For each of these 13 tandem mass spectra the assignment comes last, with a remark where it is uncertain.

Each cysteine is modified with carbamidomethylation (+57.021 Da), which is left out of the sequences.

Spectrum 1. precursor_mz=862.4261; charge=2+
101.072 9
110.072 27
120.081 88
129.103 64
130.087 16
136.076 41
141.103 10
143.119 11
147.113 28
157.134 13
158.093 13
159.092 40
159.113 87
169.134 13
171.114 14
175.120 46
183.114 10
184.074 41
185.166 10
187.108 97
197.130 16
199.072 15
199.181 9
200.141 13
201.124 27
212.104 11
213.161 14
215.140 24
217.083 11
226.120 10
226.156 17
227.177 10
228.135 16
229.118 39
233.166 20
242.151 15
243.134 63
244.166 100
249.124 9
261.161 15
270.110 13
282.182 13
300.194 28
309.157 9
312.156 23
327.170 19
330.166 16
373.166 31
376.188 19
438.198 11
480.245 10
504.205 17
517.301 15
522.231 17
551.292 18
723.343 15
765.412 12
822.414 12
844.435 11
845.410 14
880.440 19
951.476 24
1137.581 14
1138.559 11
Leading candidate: SVLESAWADTFSSVPK
Confidence in the match: 99%
Not ruled out: none
PTMs: none | Chemical formula: C78H118N18O26 | Precursor mass error: -5.1 ppm | Intensity explained: 46% | Taxon: Neurospora crassa
Assignments:
| m/z | ion |
|---|---|
| 147.113 | y1 |
| 244.166 | y2 |
| 517.301 | y5 |
| 765.412 | y7 |
| 880.440 | y8 |
| 951.476 | y9 |
| 187.108 | b2 |
| 300.194 | b3 |
| 844.435 | b8 |
| 129.103 | y1-18 |
| 130.087 | y1-17 |
| 226.156 | y2-18 |
| 282.182 | b3-18 |
| 159.113 | a2 |
| 312.156 | internal LES-18 |
| 330.166 | internal LES |
| 120.081 | Imm-F |
| 159.092 | Imm-W |

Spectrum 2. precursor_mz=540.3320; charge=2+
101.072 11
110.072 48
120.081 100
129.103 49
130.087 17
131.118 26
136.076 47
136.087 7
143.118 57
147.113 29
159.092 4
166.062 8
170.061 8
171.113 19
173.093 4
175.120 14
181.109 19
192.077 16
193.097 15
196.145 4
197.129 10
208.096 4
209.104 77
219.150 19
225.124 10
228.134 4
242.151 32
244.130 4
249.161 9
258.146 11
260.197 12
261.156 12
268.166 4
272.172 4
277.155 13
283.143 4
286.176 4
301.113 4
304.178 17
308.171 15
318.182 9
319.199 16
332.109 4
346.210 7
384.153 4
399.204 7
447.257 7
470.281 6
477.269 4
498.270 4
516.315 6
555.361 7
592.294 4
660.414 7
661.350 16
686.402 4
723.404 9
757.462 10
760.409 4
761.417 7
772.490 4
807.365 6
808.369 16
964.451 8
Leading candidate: AHVLTALLNK
Confidence in the match: 90%
Not ruled out: none
PTMs: none | Chemical formula: C49H86N14O13 | Precursor mass error: -0.4 ppm | Intensity explained: 30% | Taxon: Neurospora crassa
Assignments:
| m/z | ion |
|---|---|
| 147.113 | y1 |
| 261.156 | y2 |
| 772.490 | y7 |
| 209.104 | b2 |
| 308.171 | b3 |
| 129.103 | y1-18 |
| 130.087 | y1-17 |
| 244.130 | y2-17 |
| 181.109 | a2 |
| 268.166 | internal LTA-18 |
| 286.176 | internal LTA |
| 110.072 | Imm-H |

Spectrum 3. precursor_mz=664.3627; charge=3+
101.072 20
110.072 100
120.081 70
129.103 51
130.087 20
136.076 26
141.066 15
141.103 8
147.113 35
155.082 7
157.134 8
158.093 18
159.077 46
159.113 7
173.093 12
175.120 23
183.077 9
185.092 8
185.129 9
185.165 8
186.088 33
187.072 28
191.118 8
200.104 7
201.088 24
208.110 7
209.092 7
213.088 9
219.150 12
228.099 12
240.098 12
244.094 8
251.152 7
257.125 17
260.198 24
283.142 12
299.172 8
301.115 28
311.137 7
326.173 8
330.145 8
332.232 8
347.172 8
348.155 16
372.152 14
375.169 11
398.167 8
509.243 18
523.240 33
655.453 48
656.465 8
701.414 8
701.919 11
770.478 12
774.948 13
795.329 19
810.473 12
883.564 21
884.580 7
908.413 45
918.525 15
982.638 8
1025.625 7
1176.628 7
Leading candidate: DANAAFYGRPVTVQQILK
Confidence in the match: 90%
Not ruled out: none
PTMs: none | Chemical formula: C90H143N25O26 | Precursor mass error: +1.3 ppm | Intensity explained: 40% | Taxon: Neurospora crassa
Assignments:
| m/z | ion |
|---|---|
| 147.113 | y1 |
| 260.198 | y2 |
| 1025.625 | y9 |
| 701.414 | y12^2+ |
| 774.948 | y13^2+ |
| 810.473 | y14^2+ |
| 187.072 | b2 |
| 301.115 | b3 |
| 372.152 | b4 |
| 129.103 | y1-18 |
| 130.087 | y1-17 |
| 523.240 | b10-18^2+ |
| 159.077 | a2 |
| 257.125 | internal ANA |
| 101.072 | Imm-Q |
| 120.081 | Imm-F |
| 136.076 | Imm-Y |
| 701.919 | y12^2+ 13C |

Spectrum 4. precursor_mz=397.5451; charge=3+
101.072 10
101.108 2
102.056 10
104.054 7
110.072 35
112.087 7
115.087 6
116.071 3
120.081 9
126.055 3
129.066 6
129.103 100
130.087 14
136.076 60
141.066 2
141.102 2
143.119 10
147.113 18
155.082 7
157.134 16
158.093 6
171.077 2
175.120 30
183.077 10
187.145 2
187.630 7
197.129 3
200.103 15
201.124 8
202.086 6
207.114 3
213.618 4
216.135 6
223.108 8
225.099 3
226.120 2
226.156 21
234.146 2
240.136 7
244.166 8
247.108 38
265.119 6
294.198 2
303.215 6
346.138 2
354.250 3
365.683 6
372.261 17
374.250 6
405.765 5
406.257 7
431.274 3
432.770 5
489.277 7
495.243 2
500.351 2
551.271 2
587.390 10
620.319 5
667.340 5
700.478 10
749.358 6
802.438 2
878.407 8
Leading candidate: AIKEEMDAKR
Confidence in the match: 99%
Not ruled out: none
PTMs: none | Chemical formula: C49H87N15O17S | Precursor mass error: +0.8 ppm | Intensity explained: 19% | Taxon: Neurospora crassa
Assignments:
| m/z | ion |
|---|---|
| 175.120 | y1 |
| 303.215 | y2 |
| 374.250 | y3 |
| 187.630 | y3^2+ |
| 489.277 | y4 |
| 620.319 | y5 |
| 749.358 | y6 |
| 878.407 | y7 |
| 158.093 | y1-17 |
| 495.243 | y8-17^2+ |
| 157.134 | a2 |
| 101.108 | Imm-K |
| 102.056 | Imm-E |
| 104.054 | Imm-M |
| 112.087 | Imm-R-17 |

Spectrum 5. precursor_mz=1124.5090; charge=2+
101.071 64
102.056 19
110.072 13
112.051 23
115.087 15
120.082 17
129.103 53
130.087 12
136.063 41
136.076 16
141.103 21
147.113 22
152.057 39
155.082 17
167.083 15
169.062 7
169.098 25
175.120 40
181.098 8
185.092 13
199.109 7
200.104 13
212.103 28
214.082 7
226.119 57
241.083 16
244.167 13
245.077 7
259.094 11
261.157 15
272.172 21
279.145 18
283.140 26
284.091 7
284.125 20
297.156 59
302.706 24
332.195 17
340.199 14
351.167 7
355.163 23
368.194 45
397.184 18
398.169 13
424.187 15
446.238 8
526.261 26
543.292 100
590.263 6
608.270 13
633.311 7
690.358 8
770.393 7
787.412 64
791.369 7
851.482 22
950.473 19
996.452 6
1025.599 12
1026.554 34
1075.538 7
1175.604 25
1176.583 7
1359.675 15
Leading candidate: APQAPGEAS(ph)PSPGAYPFPNANK
Confidence in the match: 98%
Not ruled out: none
PTMs: phosphorylation on S9 | Chemical formula: C97H143N26O34P | Precursor mass error: +1.6 ppm | Intensity explained: 69% | Taxon: Neurospora crassa
Assignments:
| m/z | ion |
|---|---|
| 147.113 | y1 |
| 261.157 | y2 |
| 332.195 | y3 |
| 446.238 | y4 |
| 543.292 | y5 |
| 690.358 | y6 |
| 787.412 | y7 |
| 950.473 | y8 |
| 1175.604 | y11 |
| 1359.675 | y13 |
| 169.098 | b2 |
| 297.156 | b3 |
| 368.194 | b4 |
| 129.103 | y1-18 |
| 130.087 | y1-17 |
| 526.261 | y5-17 |
| 770.393 | y7-17 |
| 279.145 | b3-18 |
| 351.167 | b4-17 |
| 633.311 | b7-18 |
| 791.369 | b9-98 |
| 141.103 | a2 |
| 340.199 | a4 |
| 1075.538 | p-98^2+ |
| 155.082 | internal PG |
| 167.083 | internal PS-18 |
| 185.092 | internal PS |
| 200.104 | internal QA |
| 212.103 | internal PN |
| 226.119 | internal PQ |
| 283.140 | internal PNA |
| 284.125 | internal PGE |
| 355.163 | internal APGE |
| 397.184 | internal PNAN |
| 101.071 | Imm-Q |
| 102.056 | Imm-E |
| 120.082 | Imm-F |
| 136.076 | Imm-Y |

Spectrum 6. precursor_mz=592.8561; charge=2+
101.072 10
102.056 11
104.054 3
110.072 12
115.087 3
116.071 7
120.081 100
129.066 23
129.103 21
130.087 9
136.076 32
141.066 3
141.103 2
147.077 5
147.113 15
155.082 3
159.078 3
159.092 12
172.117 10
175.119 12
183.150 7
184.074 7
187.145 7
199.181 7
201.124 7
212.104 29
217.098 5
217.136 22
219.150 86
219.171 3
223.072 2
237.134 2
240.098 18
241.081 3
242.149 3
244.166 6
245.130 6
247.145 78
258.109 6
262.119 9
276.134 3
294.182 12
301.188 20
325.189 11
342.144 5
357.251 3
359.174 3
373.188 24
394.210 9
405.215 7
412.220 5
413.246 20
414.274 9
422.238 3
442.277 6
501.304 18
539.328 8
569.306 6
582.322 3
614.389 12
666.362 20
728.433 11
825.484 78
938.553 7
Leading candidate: VFIPNISLGPK
Confidence in the match: 99%
Not ruled out: none
PTMs: none | Chemical formula: C57H93N13O14 | Precursor mass error: +1.0 ppm | Intensity explained: 60% | Taxon: Neurospora crassa
Assignments:
| m/z | ion |
|---|---|
| 147.113 | y1 |
| 244.166 | y2 |
| 301.188 | y3 |
| 414.274 | y4 |
| 501.304 | y5 |
| 614.389 | y6 |
| 728.433 | y7 |
| 825.484 | y8 |
| 413.246 | y8^2+ |
| 247.145 | b2 |
| 129.103 | y1-18 |
| 130.087 | y1-17 |
| 242.149 | y5-18^2+ |
| 219.150 | a2 |
| 155.082 | internal GP |
| 201.124 | internal IS |
| 212.104 | internal PN |
| 325.189 | internal IPN |
| 412.220 | internal PNIS |
| 582.322 | internal PNISLG |
| 120.081 | Imm-F |

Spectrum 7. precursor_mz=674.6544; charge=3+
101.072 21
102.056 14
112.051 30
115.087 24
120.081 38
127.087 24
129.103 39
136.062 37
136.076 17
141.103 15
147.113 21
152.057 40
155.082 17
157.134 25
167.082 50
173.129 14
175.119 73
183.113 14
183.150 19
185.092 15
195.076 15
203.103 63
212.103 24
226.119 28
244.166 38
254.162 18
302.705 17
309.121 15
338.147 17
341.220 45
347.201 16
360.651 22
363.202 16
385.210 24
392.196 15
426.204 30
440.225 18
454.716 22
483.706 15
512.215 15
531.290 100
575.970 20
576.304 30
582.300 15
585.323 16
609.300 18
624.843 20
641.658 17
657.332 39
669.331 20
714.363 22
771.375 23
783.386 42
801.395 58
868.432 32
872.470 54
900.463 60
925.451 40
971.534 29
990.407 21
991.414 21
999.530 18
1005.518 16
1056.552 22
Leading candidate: RPISMESVVGPNGS(ph)PASTR
Confidence in the match: 99%
Not ruled out: none
PTMs: phosphorylation on S14 | Chemical formula: C80H137N26O31PS | Precursor mass error: +0.6 ppm | Intensity explained: 41% | Taxon: Neurospora crassa
Assignments:
| m/z | ion |
|---|---|
| 175.119 | y1 |
| 363.202 | y3 |
| 531.290 | y5 |
| 483.706 | y9^2+ |
| 512.215 | y10^2+ |
| 254.162 | b2 |
| 585.323 | b5 |
| 714.363 | b6 |
| 801.395 | b7 |
| 900.463 | b8 |
| 999.530 | b9 |
| 1056.552 | b10 |
| 657.332 | y7-98 |
| 771.375 | y8-98 |
| 868.432 | y9-98 |
| 925.451 | y10-98 |
| 783.386 | b7-18 |
| 392.196 | b7-18^2+ |
| 872.470 | a8 |
| 971.534 | a9 |
| 102.056 | Imm-E |

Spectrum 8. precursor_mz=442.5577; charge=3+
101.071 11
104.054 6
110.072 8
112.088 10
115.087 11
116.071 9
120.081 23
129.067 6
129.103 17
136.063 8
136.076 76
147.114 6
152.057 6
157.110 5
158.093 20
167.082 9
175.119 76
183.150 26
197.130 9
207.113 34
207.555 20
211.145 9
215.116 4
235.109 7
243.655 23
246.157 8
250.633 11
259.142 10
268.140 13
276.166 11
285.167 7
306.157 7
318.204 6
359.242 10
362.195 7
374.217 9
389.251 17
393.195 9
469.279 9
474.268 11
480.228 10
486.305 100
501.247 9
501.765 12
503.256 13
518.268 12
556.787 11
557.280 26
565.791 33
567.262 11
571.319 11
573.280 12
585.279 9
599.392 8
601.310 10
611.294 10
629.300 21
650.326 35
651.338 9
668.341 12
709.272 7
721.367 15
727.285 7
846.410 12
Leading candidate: RSTS(ph)SQLPITR
Confidence in the match: 35%
Not ruled out: RS(ph)TSSQLPITR (25%); RSTSS(ph)QLPITR (20%); RST(ph)SSQLPITR (20%)
Positional isomers that this scan does not fully resolve.
Taxon: Neurospora crassa
Assignments for the first candidate:
| m/z | ion |
|---|---|
| 175.119 | y1 |
| 276.166 | y2 |
| 389.251 | y3 |
| 486.305 | y4 |
| 243.655 | y4^2+ |
| 599.392 | y5 |
| 585.279 | y10^2+ |
| 727.285 | b6 |
| 157.110 | y1-18 |
| 158.093 | y1-17 |
| 259.142 | y2-17 |
| 469.279 | y4-17 |
| 501.247 | b5-98 |
| 629.300 | b6-98 |
| 709.272 | b6-18 |
| 567.262 | b10-18^2+ |
| 101.071 | Imm-Q |
| 112.088 | Imm-R-17 |

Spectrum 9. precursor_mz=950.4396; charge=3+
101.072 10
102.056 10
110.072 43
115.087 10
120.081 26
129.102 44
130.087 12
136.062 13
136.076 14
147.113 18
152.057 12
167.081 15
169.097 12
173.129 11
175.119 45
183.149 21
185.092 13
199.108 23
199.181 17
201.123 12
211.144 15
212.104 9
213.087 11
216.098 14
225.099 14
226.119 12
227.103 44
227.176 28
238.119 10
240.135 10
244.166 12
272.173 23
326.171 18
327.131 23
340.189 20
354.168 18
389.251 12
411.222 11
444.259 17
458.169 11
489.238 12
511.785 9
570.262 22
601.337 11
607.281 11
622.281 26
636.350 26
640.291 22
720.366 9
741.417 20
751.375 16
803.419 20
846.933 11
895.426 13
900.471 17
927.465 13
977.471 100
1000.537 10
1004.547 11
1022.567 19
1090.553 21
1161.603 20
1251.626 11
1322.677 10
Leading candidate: GRSES(ph)APIDANGNPELALPEDANIYR
Confidence in the match: 55%
Not ruled out: GRS(ph)ESAPIDANGNPELALPEDANIYR (35%)
Positional isomers that this scan does not fully resolve.
Taxon: Neurospora crassa
Assignments for the first candidate:
| m/z | ion |
|---|---|
| 175.119 | y1 |
| 636.350 | y5 |
| 751.375 | y6 |
| 977.471 | y8 |
| 489.238 | y8^2+ |
| 1090.553 | y9 |
| 1161.603 | y10 |
| 570.262 | b6-98 |
| 895.426 | b9-98 |
| 326.171 | internal PID |
| 340.189 | internal PEL |
| 411.222 | internal PELA |
| 640.291 | internal PEDANI |
| 102.056 | Imm-E |
| 136.076 | Imm-Y |

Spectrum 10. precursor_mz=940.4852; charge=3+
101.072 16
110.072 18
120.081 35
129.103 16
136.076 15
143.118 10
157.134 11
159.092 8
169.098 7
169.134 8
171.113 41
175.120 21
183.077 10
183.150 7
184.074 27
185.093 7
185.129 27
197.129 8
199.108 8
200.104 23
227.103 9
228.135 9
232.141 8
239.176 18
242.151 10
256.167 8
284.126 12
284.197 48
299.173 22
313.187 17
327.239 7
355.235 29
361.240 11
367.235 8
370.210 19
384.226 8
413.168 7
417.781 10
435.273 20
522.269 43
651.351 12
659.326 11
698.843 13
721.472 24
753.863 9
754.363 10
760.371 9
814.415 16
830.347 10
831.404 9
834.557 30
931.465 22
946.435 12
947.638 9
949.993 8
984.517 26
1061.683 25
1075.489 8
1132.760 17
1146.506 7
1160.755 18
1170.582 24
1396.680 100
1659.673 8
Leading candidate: RPLILQLINVPADDDAEDATHPSYR
Confidence in the match: 99%
Not ruled out: none
PTMs: none | Chemical formula: C123H195N35O41 | Precursor mass error: +3.1 ppm | Intensity explained: 34% | Taxon: Neurospora crassa
Assignments:
| m/z | ion |
|---|---|
| 175.120 | y1 |
| 522.269 | y4 |
| 659.326 | y5 |
| 760.371 | y6 |
| 831.404 | y7 |
| 946.435 | y8 |
| 1075.489 | y9 |
| 1146.506 | y10 |
| 1659.673 | y15 |
| 830.347 | y15^2+ |
| 721.472 | b6 |
| 361.240 | b6^2+ |
| 834.557 | b7 |
| 417.781 | b7^2+ |
| 947.638 | b8 |
| 1061.683 | b9 |
| 1160.755 | b10 |
| 1132.760 | a10 |
| 284.126 | internal PAD |
| 355.235 | internal ILQ |
| 101.072 | Imm-Q |
| 110.072 | Imm-H |
| 136.076 | Imm-Y |

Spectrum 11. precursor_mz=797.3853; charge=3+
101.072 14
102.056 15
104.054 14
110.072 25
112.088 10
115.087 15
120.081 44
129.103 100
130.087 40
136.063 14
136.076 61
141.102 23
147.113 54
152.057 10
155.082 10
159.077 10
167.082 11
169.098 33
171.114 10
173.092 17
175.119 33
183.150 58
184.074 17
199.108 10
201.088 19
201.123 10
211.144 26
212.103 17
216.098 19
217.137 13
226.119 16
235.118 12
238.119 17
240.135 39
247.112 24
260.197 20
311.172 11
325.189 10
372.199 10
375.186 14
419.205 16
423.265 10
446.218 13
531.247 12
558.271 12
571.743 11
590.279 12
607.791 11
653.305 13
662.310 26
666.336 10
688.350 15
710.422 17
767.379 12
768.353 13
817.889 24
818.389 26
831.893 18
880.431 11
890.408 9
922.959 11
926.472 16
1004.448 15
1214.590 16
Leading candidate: QSRPQSTIAS(ph)AEKETAMAYIK
Confidence in the match: 40%
Not ruled out: QSRPQS(ph)TIASAEKETAMAYIK (25%); QSRPQST(ph)IASAEKETAMAYIK (20%)
Positional isomers that this scan does not fully resolve.
Taxon: Neurospora crassa
Assignments for the first candidate:
| m/z | ion |
|---|---|
| 147.113 | y1 |
| 260.197 | y2 |
| 423.265 | y3 |
| 926.472 | y8 |
| 216.098 | b2 |
| 372.199 | b3 |
| 129.103 | y1-18 |
| 130.087 | y1-17 |
| 666.336 | b6-18 |
| 767.379 | b7-18 |
| 101.072 | a1 |
| 102.056 | Imm-E |
| 104.054 | Imm-M |
| 112.088 | Imm-R-17 |
| 136.076 | Imm-Y |

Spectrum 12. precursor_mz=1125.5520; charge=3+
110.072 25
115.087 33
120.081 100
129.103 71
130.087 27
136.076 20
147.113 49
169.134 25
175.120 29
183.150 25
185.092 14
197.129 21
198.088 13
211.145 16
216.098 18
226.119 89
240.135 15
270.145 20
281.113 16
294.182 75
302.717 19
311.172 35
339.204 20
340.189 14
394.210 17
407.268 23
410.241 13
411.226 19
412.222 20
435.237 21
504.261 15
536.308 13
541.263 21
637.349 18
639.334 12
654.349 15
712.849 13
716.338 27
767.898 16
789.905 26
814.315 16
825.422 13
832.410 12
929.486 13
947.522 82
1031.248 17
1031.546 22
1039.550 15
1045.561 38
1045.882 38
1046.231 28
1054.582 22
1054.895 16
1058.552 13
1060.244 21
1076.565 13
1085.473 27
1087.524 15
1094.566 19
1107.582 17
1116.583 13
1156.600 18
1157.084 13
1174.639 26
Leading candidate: S(ph)SLPQST(ph)PGRTSRGTTAELLGAVPVNTELFK
Confidence in the match: 30%
Not ruled out: S(ph)SLPQS(ph)TPGRTSRGTTAELLGAVPVNTELFK (15%); S(ph)SLPQSTPGRTS(ph)RGTTAELLGAVPVNTELFK (10%); S(ph)SLPQSTPGRTSRGTT(ph)AELLGAVPVNTELFK (10%)
Positional isomers that this scan does not fully resolve.
Assignments for the first candidate:
| m/z | ion |
|---|---|
| 147.113 | y1 |
| 294.182 | y2 |
| 407.268 | y3 |
| 536.308 | y4 |
| 947.522 | y8 |
| 1174.639 | y11 |
| 129.103 | y1-18 |
| 130.087 | y1-17 |
| 270.145 | b3-98 |
| 311.172 | internal PVN |
| 339.204 | internal LPQ |
| 410.241 | internal VPVN |
| 412.222 | internal PVNT |
| 541.263 | internal PVNTE |
| 654.349 | internal PVNTEL |
| 120.081 | Imm-F |

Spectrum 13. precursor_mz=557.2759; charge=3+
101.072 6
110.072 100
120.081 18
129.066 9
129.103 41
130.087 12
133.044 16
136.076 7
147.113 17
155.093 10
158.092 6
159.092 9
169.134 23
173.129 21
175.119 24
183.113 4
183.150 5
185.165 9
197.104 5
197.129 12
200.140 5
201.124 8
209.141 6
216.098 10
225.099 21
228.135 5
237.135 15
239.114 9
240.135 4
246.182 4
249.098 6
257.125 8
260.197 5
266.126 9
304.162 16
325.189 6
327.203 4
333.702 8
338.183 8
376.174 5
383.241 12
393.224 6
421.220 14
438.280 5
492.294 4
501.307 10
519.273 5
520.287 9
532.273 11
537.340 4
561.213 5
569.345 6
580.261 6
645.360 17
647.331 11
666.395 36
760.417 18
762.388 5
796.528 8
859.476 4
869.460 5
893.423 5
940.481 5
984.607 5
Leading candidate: TNTEDLGCLPSVHVK
Confidence in the match: 99%
Not ruled out: none
PTMs: only the fixed ones | Chemical formula: C70H116N20O25S | Precursor mass error: -4.9 ppm | Intensity explained: 40% | Taxon: Neurospora crassa
Assignments:
| m/z | ion |
|---|---|
| 147.113 | y1 |
| 246.182 | y2 |
| 383.241 | y3 |
| 569.345 | y5 |
| 666.395 | y6 |
| 333.702 | y6^2+ |
| 216.098 | b2 |
| 561.213 | b5 |
| 129.103 | y1-18 |
| 130.087 | y1-17 |
| 325.189 | y6-17^2+ |
| 421.220 | internal PSVH |
| 520.287 | internal PSVHV |
| 110.072 | Imm-H |
| 133.044 | Imm-C(cam) |

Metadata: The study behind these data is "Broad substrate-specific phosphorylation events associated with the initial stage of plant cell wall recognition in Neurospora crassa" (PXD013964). Material from Neurospora crassa was analysed. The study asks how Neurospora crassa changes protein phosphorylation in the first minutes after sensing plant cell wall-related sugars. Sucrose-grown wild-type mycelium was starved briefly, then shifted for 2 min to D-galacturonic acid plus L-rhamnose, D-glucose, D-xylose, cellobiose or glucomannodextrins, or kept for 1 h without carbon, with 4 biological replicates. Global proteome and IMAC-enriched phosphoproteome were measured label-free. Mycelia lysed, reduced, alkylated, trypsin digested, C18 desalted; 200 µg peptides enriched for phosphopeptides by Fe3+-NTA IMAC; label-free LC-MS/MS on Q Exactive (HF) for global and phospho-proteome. Proteins were cut into peptides with trypsin.